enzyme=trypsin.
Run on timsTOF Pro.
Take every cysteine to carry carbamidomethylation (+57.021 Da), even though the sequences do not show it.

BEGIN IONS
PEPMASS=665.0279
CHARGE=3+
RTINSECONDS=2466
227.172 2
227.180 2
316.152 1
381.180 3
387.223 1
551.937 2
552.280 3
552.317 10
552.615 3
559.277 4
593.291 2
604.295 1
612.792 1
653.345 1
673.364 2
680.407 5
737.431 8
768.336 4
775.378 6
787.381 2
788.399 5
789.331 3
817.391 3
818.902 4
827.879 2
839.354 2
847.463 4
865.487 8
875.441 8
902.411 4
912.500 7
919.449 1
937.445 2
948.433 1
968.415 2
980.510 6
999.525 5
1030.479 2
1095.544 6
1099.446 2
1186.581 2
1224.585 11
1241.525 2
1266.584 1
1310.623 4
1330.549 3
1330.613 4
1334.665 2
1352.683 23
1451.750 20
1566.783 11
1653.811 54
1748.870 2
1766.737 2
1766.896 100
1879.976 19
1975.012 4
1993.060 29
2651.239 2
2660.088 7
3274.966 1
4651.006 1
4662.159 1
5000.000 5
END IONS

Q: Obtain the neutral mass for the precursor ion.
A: 1992.062 Da, found by subtracting 1.00728 from the m/z and multiplying the difference by 3.

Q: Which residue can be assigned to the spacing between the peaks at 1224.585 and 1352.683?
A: The residue mass of lysine (K) is 128.095, which matches the gap of 128.098.

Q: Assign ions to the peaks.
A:
y9	1095.544
y10	1224.585
y10^2	612.792
y11	1352.683
y12	1451.750
y13	1566.783
y14	1653.811
y14^3	551.937
y15	1766.896
y16	1879.976
b2	227.172
y11-18	1334.665
y13-17^2	775.378
y14-17^2	818.902
y15-18	1748.870
y15-17^2	875.441
precursor	1993.060
int. ISD	316.152

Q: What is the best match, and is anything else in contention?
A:
1. LIISDVKEEDQGKYTVR - 0.98